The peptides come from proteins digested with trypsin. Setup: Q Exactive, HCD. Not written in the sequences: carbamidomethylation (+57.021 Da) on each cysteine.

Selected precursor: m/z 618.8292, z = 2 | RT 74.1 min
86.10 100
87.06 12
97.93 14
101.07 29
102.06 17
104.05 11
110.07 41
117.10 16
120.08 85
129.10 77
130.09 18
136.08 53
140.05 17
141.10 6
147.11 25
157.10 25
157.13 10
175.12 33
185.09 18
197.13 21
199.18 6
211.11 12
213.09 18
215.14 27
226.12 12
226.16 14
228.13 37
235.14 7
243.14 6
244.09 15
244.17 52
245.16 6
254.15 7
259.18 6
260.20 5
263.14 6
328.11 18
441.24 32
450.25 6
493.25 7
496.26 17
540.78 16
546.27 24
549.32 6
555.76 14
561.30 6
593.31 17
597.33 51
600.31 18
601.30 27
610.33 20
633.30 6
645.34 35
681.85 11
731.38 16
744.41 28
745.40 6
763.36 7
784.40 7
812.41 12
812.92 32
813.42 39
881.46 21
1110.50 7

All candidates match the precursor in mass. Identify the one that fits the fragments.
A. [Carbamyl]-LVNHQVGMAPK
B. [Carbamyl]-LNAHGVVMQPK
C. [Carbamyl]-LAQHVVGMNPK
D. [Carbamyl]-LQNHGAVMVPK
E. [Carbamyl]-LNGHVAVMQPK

C - [Carbamyl]-LAQHVVGMNPK.

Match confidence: 90%
Annotation: 147.11 [y1]; 244.17 [y2]; 546.27 [y5]; 645.34 [y6]; 744.41 [y7]; 881.46 [y8]; 441.24 [y8++]; 540.78 [y10++]; 157.10 [b1]; 228.13 [b2]; 493.25 [b4]; 130.09 [y1-NH3]; 226.16 [y2-H2O]; 731.38 [b7-NH3]; 129.10 [a1]; 86.10 [L/I immonium]; 87.06 [N immonium]; 101.07 [Q immonium]; 104.05 [M immonium]; 110.07 [H immonium]